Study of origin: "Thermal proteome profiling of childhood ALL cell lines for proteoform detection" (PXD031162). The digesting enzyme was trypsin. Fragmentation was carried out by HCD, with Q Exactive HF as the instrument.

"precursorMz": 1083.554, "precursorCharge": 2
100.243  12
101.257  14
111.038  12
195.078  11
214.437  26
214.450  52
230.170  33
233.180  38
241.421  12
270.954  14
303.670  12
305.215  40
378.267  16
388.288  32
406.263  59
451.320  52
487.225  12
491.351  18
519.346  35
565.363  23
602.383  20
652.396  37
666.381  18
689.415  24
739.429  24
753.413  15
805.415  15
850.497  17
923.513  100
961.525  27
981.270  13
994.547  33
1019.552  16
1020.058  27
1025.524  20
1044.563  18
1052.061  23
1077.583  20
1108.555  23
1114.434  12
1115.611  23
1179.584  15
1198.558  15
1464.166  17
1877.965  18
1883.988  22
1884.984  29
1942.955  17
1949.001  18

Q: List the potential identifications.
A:
1. [+304.2071]-TLM[+15.9949]SSGQM[+15.9949]APSSSNK[+304.2071] 99%

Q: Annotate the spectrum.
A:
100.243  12 [?]
101.257  14 [?]
111.038  12 [?]
195.078  11 [?]
214.437  26 [?]
214.450  52 [?]
230.170  33 [?]
233.180  38 [?]
241.421  12 [?]
270.954  14 [?]
303.670  12 [?]
305.215  40 [intact tag]
378.267  16 [a1]
388.288  32 [?]
406.263  59 [b1]
451.320  52 [y1]
487.225  12 [?]
491.351  18 [a2]
519.346  35 [b2]
565.363  23 [y2]
602.383  20 [b3-CH4SO]
652.396  37 [y3]
666.381  18 [b3]
689.415  24 [b4-CH4SO]
739.429  24 [y4]
753.413  15 [b4]
805.415  15 [?]
850.497  17 [?]
923.513  100 [y6]
961.525  27 [b7-CH4SO]
981.270  13 [?]
994.547  33 [y7]
1019.552  16 [?]
1020.058  27 [?]
1025.524  20 [b7]
1044.563  18 [?]
1052.061  23 [?]
1077.583  20 [y8-CH4SO]
1108.555  23 [?]
1114.434  12 [?]
1115.611  23 [?]
1179.584  15 [?]
1198.558  15 [?]
1464.166  17 [?]
1877.965  18 [?]
1883.988  22 [?]
1884.984  29 [?]
1942.955  17 [?]
1949.001  18 [?]